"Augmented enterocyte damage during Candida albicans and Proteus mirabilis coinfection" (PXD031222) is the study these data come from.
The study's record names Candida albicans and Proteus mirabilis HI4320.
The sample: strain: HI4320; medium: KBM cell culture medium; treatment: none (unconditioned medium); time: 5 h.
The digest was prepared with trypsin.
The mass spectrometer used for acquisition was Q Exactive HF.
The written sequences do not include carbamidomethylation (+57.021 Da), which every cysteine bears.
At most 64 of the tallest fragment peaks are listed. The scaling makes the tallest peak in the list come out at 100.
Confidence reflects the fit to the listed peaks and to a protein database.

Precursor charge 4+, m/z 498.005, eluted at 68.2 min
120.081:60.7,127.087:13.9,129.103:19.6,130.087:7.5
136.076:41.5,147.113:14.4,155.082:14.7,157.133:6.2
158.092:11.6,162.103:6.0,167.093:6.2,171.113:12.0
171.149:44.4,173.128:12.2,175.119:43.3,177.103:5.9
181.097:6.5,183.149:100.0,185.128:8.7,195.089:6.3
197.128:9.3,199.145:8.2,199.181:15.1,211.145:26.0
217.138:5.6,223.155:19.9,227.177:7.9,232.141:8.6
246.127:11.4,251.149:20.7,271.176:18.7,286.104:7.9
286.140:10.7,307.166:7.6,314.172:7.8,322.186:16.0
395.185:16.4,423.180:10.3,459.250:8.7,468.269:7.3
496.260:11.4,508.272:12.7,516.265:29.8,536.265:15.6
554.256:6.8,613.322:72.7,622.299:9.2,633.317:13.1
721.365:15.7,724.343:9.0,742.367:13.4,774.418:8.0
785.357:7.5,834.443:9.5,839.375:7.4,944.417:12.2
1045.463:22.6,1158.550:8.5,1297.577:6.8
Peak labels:
ion	m/z
y_1 +R	175.119
y_2 +F	322.186
y_3 +H	459.250
y_4 +G	516.265
y_5 +P	613.322
y_5²⁺	307.166
y_6 +E	742.367
y_8 +SD	944.417
y_9 +T	1045.463
y_10 +I	1158.550
b_2 +VV	199.145
y_1-NH3	158.092
y_6-H2O	724.343
y_7-H2O	839.375
a_2	171.149
GPMH internal	423.180
PIGPM internal	496.260
PIGPMH internal	633.317
F immonium	120.081
Assignment: VVPIGPMHITSDEPGHFR, firm
Chemical formula: C89H137N25O25S; Calculated mass: 1987.9938 Da; Intensity explained: 42%; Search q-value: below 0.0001; Organism: Proteus mirabilis; Order not fixed by the main ion series: P3-H8, S11-D12